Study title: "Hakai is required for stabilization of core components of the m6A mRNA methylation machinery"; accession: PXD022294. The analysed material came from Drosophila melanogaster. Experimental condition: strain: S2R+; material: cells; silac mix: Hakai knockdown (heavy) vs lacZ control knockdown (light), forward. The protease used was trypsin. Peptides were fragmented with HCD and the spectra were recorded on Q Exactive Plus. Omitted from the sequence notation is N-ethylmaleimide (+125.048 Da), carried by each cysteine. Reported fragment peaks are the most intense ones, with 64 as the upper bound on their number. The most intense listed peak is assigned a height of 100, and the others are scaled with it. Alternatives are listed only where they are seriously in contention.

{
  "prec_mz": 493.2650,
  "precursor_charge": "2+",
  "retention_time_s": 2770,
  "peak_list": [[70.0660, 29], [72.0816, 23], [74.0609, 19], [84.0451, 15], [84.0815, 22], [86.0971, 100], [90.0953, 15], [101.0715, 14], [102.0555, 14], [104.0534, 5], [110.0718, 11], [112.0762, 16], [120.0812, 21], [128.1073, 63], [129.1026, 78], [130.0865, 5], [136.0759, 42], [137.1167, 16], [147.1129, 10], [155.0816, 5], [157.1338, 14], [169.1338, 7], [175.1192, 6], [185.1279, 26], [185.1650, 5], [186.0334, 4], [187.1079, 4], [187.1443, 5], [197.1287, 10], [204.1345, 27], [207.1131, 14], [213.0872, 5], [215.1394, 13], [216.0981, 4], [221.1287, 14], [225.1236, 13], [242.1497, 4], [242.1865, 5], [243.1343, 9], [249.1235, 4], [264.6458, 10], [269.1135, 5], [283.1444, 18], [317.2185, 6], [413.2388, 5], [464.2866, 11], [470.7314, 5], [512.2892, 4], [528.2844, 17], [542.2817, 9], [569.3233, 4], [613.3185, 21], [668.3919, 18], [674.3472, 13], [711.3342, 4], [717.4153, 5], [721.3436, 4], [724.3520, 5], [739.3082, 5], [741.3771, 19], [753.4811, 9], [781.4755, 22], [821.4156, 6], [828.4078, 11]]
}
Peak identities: [(147.1129, "y1 +K"), (717.4153, "y6"), (269.1135, "b2 +(+42.01)-PE"), (129.1026, "y1-H2O"), (130.0865, "y1-NH3"), (821.4156, "b7-H2O"), (112.0762, "a1"), (70.0660, "P immonium"), (84.0451, "E-H2O immonium"), (84.0815, "K-NH3 immonium"), (86.0971, "L/I immonium"), (101.0715, "Q immonium"), (102.0555, "E immonium")]
Best candidate: (+42.01)-PELIEQSK
Conf.: 0.90
Mods: acetylation on the N-terminus
Formula: C43H72N10O16
Calculated mass: 984.5128 Da
Explained intensity: 33%
Taxon: Drosophila melanogaster
Measured neutral mass: 984.515 Da
Order taken from the database: P1-E2, L3-S7